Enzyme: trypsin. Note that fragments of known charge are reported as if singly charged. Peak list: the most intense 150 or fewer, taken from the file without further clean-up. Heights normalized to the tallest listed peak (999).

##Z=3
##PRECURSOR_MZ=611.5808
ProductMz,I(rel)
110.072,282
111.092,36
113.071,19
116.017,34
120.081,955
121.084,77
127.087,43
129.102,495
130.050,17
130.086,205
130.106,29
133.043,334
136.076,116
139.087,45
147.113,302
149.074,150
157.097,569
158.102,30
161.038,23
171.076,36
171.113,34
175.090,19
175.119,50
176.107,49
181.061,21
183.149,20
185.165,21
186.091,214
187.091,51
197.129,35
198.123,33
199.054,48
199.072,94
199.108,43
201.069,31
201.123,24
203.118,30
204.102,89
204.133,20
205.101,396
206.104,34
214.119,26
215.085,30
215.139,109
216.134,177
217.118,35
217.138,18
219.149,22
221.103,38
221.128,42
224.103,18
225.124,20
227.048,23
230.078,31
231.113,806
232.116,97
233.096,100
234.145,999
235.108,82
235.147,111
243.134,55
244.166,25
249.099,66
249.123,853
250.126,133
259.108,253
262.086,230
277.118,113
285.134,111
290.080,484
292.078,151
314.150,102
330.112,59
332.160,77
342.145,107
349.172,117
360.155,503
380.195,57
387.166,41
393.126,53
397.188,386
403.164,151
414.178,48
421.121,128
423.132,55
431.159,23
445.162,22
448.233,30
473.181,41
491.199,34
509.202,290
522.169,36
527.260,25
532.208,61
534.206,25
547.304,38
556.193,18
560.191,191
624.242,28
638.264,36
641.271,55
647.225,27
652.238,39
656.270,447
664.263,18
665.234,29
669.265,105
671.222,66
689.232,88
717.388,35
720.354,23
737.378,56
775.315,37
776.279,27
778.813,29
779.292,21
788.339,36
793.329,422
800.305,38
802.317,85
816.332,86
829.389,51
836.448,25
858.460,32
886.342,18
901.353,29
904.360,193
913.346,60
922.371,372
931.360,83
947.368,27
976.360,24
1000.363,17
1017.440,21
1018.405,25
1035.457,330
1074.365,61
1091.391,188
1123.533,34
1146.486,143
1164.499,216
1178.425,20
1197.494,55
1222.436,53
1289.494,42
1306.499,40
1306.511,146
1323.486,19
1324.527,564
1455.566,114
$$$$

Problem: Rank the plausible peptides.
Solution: EFTMC[Carbamidomethyl]EIEHFC[Carbamidomethyl]DSK, probability 99%

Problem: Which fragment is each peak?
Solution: 234.145 [y2], 120.081 [imm F], 249.123 [a2], 1324.527 [b10], 360.155 [b3-H2O], 129.102 [y1-H2O], 290.080 [internal C[Carbamidomethyl]E], 656.270 [y5], 793.329 [y6], 205.101 [internal TM-CO], 922.371 [y7], 133.043 [imm C(cam)], 1035.457 [y8], 147.113 [y1], 509.202 [b4], 110.072 [imm H], 259.108 [b2-H2O], 262.086 [internal C[Carbamidomethyl]E-CO], 1164.499 [y9], 130.086 [y1-NH3], 904.360 [y7-H2O], 560.191 [internal HFC[Carbamidomethyl]D], 216.134 [y2-H2O], 403.164 [internal C[Carbamidomethyl]EI], 292.078 [internal MC[Carbamidomethyl]], 1306.511 [b10-H2O], 1146.486 [y9-H2O], 250.126 [a2 M+1], 421.121 [internal MC[Carbamidomethyl]E], 349.172 [y3], 1455.566 [y11], 277.118 [b2], 235.147 [y2 M+1], 285.134 [internal HF], 215.139 [internal EI-CO], 233.096 [internal TM], 121.084 [imm F M+1], 532.208 [internal C[Carbamidomethyl]EIE], 380.195 [internal IEH], 423.132 [internal FC[Carbamidomethyl]D], 243.134 [internal EI], 393.126 [internal TMC[Carbamidomethyl]], 414.178 [internal EHF], 800.305 [b12++], 775.315 [y6-H2O], 522.169 [internal TMC[Carbamidomethyl]E], 638.264 [y5-H2O], 217.118 [y2-NH3], 206.104 [internal TM-CO M+1], 491.199 [b4-H2O], 215.085 [internal TM-H2O], 778.813 [y12++], 130.106 [y1-H2O M+1], 534.206 [internal MC[Carbamidomethyl]EI], 527.260 [internal IEHF], 445.162 [internal HFC[Carbamidomethyl]], 1017.440 [y8-H2O], 225.124 [internal EI-H2O], 175.090 [y3++], 217.138 [y2-H2O M+1]

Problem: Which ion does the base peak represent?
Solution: At m/z 234.145 the ion is y2, which denotes the last 2 residues (SK), charge 1+.